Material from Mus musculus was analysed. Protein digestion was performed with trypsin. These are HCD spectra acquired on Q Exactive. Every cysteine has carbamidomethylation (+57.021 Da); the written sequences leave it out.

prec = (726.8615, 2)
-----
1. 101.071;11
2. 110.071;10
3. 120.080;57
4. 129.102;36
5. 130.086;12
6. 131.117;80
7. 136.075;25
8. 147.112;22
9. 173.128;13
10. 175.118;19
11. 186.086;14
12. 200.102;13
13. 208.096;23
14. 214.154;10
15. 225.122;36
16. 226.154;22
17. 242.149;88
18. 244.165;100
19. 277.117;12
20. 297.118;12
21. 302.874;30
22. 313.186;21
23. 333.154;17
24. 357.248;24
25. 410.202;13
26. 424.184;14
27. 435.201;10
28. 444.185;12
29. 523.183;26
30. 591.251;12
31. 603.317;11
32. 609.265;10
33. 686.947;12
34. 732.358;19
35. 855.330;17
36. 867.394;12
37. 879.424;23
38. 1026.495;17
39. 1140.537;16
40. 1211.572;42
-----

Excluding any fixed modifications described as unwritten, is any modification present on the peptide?
No, none to report.

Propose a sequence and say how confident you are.
LQANFFEMDIPK [near certain, 99%]

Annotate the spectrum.
147.112 y1, 244.165 y2, 357.248 y3, 603.317 y5, 732.358 y6, 879.424 y7, 1026.495 y8, 1140.537 y9, 1211.572 y10, 242.149 b2, 313.186 b3, 129.102 y1-H2O, 130.086 y1-NH3, 226.154 y2-H2O, 225.122 b2-NH3, 410.202 b4-NH3, 214.154 a2, 186.086 internal AN, 200.102 internal QA, 277.117 internal FE, 333.154 internal ANF, 424.184 internal FFE, 523.183 internal FEMD, 101.071 immonium Q, 120.080 immonium F

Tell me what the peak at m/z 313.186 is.
m/z 313.186 is due to b3, that is, the first 3 residues (LQA), charge 1+.

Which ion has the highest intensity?
m/z 244.165 corresponds to y2, i.e. the last 2 residues (PK), charge 1+.